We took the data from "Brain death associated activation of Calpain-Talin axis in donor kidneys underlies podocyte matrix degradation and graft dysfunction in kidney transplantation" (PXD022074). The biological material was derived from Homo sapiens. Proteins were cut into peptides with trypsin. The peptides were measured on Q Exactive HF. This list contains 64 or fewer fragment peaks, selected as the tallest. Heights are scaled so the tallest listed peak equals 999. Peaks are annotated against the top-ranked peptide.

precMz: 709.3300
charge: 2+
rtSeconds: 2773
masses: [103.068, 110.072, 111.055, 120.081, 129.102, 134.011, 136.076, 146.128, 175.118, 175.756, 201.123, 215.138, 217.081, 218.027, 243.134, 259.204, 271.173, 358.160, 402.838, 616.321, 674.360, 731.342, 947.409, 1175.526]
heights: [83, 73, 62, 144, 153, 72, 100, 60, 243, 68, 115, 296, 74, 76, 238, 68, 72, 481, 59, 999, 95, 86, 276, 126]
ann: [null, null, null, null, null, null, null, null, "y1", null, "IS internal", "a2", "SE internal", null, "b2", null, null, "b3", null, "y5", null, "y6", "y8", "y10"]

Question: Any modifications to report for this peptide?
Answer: No reportable modification.

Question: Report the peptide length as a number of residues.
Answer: Residues: 12.

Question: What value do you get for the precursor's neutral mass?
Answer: In daltons, 1416.645, from (m/z − 1.00728) × 2.

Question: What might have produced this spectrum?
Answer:
#1 LEDISEDPSWAR (very likely)

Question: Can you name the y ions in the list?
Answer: y1, y5, y6, y8 and y10.

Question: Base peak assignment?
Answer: Assignment for m/z 616.321: y5, i.e. the last 5 residues (PSWAR), charge 1+.

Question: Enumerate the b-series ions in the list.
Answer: b2 and b3.